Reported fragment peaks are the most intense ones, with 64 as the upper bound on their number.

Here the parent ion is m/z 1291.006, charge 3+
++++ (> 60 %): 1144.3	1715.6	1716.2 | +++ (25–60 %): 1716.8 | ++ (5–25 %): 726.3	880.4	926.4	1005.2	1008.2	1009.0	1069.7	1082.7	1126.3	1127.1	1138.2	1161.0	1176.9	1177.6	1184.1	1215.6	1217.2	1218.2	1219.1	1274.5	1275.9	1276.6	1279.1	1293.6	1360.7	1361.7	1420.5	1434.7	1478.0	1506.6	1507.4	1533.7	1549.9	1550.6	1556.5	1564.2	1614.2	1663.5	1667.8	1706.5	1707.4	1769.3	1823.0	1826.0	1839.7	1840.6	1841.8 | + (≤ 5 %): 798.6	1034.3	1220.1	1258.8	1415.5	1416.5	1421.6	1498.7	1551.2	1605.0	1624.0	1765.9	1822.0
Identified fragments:
y_6	726.3
y_8	926.4
y_14	1533.7
y_19^2	1008.2
y_21^2	1126.3
y_24^2	1275.9
y_26^2	1360.7
y_28^2	1478.0
y_29^2	1506.6
y_30^2	1549.9
y_33^2	1715.6
y_33^3	1144.3
y_34^3	1176.9
y_35^3	1215.6
b_14	1434.7
y_11-H2O	1177.6
y_12-H2O	1274.5
b_24-H2O^2	1217.2
Potential peptides:
#1 QVDVPSFSGSFGILADHVPTLAVLKPGVITVYEDDGK (high)
PTMs: none; Formula: C177H276N42O55; Bond coverage: 14 of 36; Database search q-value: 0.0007; Organism: Bemisia tabaci; Residues the ladder does not order: Q1-V2, P5-F7, S10-F11, G12-I13, A15-D16, H17-V18, P19-V23, L24-I29, T30-V31, Y32-K37

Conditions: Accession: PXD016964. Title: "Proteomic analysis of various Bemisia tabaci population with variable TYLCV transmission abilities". Taxonomy: Bemisia tabaci. Recorded for this sample: material: whole adult insects; medium: cotton seedlings. The protease used was trypsin. Data acquired on LTQ Orbitrap Velos. Fragment m/z values are accurate only to about 0.5.